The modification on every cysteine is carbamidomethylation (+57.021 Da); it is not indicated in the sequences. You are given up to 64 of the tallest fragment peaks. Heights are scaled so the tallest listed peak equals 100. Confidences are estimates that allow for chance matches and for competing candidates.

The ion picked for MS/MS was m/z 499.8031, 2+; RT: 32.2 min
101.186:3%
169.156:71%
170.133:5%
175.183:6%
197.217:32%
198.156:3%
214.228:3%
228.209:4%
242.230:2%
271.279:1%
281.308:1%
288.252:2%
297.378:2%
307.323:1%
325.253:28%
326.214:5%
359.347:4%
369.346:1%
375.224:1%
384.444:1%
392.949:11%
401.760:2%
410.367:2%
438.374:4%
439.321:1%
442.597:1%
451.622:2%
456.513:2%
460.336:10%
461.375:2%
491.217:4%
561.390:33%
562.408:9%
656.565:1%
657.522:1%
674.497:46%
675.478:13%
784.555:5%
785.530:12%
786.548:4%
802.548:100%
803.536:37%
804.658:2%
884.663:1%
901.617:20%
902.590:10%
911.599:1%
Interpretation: PVQLTTALR, 60%
Observed mass: 997.592 Da
Fragment assignments: nothing assigned

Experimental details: Recorded for this sample: run type: standard. Fragmentation: HCD. The sample consists of synthetic peptides.